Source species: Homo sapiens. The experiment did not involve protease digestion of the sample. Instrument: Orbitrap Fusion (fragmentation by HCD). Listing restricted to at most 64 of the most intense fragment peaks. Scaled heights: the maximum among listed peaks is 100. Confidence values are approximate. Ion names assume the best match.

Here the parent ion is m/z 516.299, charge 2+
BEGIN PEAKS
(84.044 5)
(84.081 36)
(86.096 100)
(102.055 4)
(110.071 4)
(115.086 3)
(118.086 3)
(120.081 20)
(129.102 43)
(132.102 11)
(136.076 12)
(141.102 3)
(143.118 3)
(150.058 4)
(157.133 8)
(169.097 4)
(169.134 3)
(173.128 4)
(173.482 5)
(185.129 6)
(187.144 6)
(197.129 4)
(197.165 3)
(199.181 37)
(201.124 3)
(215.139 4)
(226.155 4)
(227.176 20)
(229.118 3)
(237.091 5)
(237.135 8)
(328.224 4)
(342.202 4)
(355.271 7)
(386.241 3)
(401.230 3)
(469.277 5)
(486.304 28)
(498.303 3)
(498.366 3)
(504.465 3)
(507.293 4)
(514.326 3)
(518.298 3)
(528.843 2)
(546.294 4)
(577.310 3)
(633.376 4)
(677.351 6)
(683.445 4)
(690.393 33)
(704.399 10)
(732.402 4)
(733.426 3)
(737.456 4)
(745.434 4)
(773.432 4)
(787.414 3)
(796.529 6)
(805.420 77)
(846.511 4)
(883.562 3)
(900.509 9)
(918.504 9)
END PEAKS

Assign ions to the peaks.
y1 +L (132.102), y4 +PRT (486.304), y5 +F (633.376), y6 +G (690.393), y7 +D (805.420), y8 +L (918.504), b2 +LL (227.176), b3 +D (342.202), b5 +GF (546.294), y2-H2O (215.139), y4-NH3 (469.277), y7-H2O (787.414), a2 (199.181), a5 (518.298), parent-H2O²⁺ (507.293), int(LD-CO) (201.124), int(LD) (229.118), int(FPR) (401.230), immonium L/I (86.096), immonium F (120.081)

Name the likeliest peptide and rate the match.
{"LLDGFPRTL": "99%"}

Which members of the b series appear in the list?
b2, b3 and b5.